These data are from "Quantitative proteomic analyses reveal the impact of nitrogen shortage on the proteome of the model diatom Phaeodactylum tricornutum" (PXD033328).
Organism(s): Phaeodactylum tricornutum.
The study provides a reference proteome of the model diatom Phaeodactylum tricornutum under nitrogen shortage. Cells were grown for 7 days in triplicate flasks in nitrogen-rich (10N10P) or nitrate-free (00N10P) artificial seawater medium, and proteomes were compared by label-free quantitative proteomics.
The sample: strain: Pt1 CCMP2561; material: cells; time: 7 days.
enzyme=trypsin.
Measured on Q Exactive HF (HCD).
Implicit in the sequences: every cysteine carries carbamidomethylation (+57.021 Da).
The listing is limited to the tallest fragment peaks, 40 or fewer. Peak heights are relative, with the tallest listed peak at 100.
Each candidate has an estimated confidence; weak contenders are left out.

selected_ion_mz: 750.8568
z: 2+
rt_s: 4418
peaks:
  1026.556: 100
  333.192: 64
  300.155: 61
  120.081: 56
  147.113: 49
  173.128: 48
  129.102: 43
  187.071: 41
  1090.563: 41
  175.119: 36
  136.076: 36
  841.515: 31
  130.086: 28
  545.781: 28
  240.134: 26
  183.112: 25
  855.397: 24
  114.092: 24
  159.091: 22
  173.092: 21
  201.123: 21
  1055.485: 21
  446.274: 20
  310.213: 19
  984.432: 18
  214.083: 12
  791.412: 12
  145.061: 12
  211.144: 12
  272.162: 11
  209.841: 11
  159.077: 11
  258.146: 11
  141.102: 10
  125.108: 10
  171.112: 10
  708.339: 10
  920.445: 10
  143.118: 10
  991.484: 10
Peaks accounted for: 147.113 [y1] | 333.192 [y2] | 446.274 [y3] | 708.339 [y5] | 855.397 [y6] | 1055.485 [y8] | 201.123 [b2] | 258.146 [b3] | 129.102 [y1-H2O] | 130.086 [y1-NH3] | 791.412 [y6-CH4SO] | 920.445 [y7-CH4SO] | 991.484 [y8-CH4SO] | 183.112 [b2-H2O] | 240.134 [b3-H2O] | 173.128 [a2] | 145.061 [int. SG] | 173.092 [int. TA] | 120.081 [immonium F] | 159.091 [immonium W]
Peptide call: LSGSTAEFM(+15.99)DIWK
Assignment confidence: 99%
Runners-up: none close
Mods: oxidation on M9 | Mass error: +1.6 ppm | Intensity explained: 50% | Backbone bonds with an ion: 8 of 12 | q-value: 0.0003 | Protein match: Uncharacterized protein (PHATRDRAFT_54686, B7G2A6) | Location: 1099-1111 | Neutral mass: 1499.699 Da | Stretches of unproven order: L1-S2, S4-T5, A6-E7, M9-D10